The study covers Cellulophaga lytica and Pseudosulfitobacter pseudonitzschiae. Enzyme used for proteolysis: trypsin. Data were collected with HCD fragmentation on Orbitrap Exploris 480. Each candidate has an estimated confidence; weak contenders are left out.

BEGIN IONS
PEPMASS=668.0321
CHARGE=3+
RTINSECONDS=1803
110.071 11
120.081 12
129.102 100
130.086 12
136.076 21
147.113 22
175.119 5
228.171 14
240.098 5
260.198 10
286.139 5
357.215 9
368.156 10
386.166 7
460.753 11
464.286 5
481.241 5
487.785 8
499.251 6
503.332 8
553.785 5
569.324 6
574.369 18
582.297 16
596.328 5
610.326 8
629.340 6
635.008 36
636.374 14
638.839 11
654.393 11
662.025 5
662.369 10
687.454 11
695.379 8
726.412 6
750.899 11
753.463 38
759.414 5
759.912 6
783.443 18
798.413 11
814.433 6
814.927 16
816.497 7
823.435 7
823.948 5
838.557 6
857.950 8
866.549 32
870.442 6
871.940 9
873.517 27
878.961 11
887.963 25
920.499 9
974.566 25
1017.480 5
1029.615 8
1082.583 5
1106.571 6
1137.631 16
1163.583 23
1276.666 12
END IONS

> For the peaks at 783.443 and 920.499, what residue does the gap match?
The match is histidine (H): gap 137.056, residue mass 137.059.

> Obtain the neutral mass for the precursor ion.
Mass (neutral) 2001.074 Da, computed as (m/z − 1.00728) × 3.

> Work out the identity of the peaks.
129.102 = y1-18, 635.008 = y17(3+), 887.963 = y16(2+), 1163.583 = y11, 147.113 = y1, 783.443 = y7, 814.927 = y15-17(2+), 582.297 = y11(2+), 228.171 = b2, 636.374 = y6, 1276.666 = y12, 130.086 = y1-17, 120.081 = immonium F, 798.413 = b15(2+), 878.961 = y16-18(2+), 460.753 = y8(2+), 750.899 = y14-17(2+), 110.071 = immonium H, 638.839 = y12(2+), 368.156 = internal EQQ-18, 260.198 = y2, 871.940 = b16(2+), 357.215 = b3, 920.499 = y8, 695.379 = y13(2+), 610.326 = b11(2+), 386.166 = internal EQQ, 823.435 = y15(2+), 814.433 = y15-18(2+), 499.251 = internal EQQL, 1106.571 = y10, 759.912 = y14(2+) isotope, 726.412 = b6, 464.286 = y4, 1082.583 = b10, 662.025 = precursor-18(3+), 759.414 = y14(2+), 553.785 = y10(2+)

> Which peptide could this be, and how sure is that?
VKEQQLLGGEHFTAGFLK
Match confidence: 99%
Alternative assignments: -